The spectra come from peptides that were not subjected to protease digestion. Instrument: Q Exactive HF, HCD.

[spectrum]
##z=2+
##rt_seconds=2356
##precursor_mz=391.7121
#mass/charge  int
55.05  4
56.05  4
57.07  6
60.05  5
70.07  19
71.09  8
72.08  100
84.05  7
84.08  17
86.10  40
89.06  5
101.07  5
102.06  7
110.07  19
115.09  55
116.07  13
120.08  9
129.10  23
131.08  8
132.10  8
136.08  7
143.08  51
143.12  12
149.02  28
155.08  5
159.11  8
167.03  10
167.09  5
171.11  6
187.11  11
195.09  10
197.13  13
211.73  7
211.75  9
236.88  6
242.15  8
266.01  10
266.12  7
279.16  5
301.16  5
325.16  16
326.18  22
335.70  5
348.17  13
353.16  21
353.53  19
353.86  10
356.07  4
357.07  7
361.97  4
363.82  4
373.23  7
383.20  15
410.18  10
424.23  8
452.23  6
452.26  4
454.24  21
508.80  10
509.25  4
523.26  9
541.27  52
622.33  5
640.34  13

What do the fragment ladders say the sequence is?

Precursor neutral mass is 781.410 Da (m/z 391.7121, charge state 2+).

In the y series, reading runs from the C-terminus and begins at water plus a proton (19.018):
y1 132.10: +113.08 = L/I
y3 326.18: +194.08 = a gap consistent with G + H
y4 383.20: +57.02 = G
y5 454.24: +71.04 = A
y6 541.27: +87.03 = S
y7 640.34: +99.07 = V
Step from the final y ion to the whole peptide (MH+): 142.08 = a gap consistent with A + A

b series, read from the N-terminus, beginning at a proton (1.007):
b2 143.08: +142.07 = a gap consistent with A + A
b3 242.15: +99.07 = V

What the steps support is [142.07]VSAG[194.08]L; they leave the rest open. I and L are not distinguished.

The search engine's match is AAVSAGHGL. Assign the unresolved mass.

Gap 142.07 -> AA (142.074)
Gap 194.08 -> HG (194.080)
The peptide's calculated mass is 781.408 Da.

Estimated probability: 99%
Fragment annotation: 60.05 = Imm-S, 72.08 = Imm-V, 86.10 = Imm-L/I, 110.07 = Imm-H, 115.09 = a2+, 132.10 = y1+, 143.08 = b2+, 159.11 = internal-VS-CO, 167.09 = internal-GH-CO, 171.11 = y2-H2O+, 187.11 = internal-VS, 195.09 = internal-GH, 242.15 = b3+, 266.12 = internal-AGH, 326.18 = y3+, 353.16 = internal-SAGH, 383.20 = y4+, 454.24 = y5+, 523.26 = y6-H2O+, 541.27 = y6+, 622.33 = y7-H2O+, 640.34 = y7+